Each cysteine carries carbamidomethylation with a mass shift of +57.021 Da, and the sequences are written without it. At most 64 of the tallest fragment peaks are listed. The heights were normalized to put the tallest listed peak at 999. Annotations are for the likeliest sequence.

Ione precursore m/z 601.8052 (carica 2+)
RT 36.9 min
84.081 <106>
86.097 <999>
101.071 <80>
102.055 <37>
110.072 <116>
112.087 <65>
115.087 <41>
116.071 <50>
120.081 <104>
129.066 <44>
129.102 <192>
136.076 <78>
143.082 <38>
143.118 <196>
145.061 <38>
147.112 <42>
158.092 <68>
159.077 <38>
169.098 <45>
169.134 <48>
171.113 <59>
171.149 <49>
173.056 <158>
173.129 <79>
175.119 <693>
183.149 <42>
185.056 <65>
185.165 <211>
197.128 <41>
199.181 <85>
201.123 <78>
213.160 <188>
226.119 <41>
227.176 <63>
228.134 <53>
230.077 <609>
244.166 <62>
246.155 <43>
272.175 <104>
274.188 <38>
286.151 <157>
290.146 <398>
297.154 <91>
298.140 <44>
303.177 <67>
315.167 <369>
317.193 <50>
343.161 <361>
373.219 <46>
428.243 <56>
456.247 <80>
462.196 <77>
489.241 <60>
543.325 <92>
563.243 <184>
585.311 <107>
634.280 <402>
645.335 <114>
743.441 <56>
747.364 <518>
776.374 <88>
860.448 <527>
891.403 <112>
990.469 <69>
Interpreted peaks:
* 86.10 = imm(L/I)
* 112.09 = imm(R-NH3)
* 143.12 = int(GI-CO)
* 145.06 = a2
* 158.09 = y1-NH3
* 159.08 = int(TG)
* 171.11 = int(GI)
* 173.06 = b2
* 175.12 = y1
* 199.18 = int(II-CO)
* 227.18 = int(II)
* 228.13 = int(GGI)
* 230.08 = b3
* 290.15 = y2
* 315.17 = a4
* 343.16 = b4
* 456.25 = b5
* 462.20 = y4
* 563.24 = y5
* 634.28 = y6
* 747.36 = y7
* 860.45 = y8
Plausible peptides: {"DGGIILATGDDR": 0.99}
Formula: C49H83N15O20 | Matched intensity: 65% | Measured neutral mass: 1201.596 Da
Likely also present: IVVNMGVGDAAR/2 at m/z 601.32, with b2 213.16, y2 246.16, y3 317.19, y5 489.24, y7 645.34, y8 776.37

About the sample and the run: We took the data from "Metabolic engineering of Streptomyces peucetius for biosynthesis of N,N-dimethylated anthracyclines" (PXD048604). This one is from Streptomyces peucetius subsp. caesius. Enzymatic digestion was performed using trypsin. Instrument: Q Exactive HF, HCD.